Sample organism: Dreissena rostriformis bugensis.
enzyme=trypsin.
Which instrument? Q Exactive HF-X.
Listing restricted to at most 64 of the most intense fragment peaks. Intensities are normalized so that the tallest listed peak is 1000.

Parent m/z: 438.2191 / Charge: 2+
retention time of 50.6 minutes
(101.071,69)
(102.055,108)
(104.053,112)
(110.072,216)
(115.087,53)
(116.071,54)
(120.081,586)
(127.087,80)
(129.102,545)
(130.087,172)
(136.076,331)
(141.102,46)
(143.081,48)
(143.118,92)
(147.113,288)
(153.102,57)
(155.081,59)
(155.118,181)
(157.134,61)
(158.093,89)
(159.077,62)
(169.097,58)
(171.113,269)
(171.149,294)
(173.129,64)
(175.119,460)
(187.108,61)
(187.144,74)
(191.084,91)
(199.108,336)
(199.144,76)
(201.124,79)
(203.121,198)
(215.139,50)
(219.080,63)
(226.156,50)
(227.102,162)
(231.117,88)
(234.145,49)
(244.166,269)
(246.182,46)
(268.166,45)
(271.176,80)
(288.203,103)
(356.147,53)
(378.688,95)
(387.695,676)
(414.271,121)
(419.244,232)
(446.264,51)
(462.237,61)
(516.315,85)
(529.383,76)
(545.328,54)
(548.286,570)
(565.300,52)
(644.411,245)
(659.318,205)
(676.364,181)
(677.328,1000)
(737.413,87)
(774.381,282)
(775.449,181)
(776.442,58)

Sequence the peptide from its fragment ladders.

Taking the precursor at m/z 438.2191 with its charge of 2+, we get a neutral mass of 874.424 Da.

Reading from the C-terminal end, the y series starts at water plus a proton (19.018):
y1 175.119: +156.101 = R
y2 288.203: +113.084 = L/I
y3 419.244: +131.041 = M
y4 548.286: +129.042 = E
y5 677.328: +129.042 = E
y6 774.381: +97.053 = P
Subtract the last y ion from the whole peptide (MH+): 101.05 = T

matched_peptide = TPEEMLR; calculated_mass = 874.422 Da. The ladders do not distinguish L from I.

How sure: high
Fragment matches: 175.119 -> y1 | 288.203 -> y2 | 419.244 -> y3 | 548.286 -> y4 | 677.328 -> y5 | 774.381 -> y6 | 387.695 -> y6^2+ | 199.108 -> b2 | 158.093 -> y1-17 | 271.176 -> y2-17 | 659.318 -> y5-18 | 378.688 -> y6-18^2+ | 171.113 -> a2 | 227.102 -> int PE | 356.147 -> int PEE | 102.055 -> imm E | 104.053 -> imm M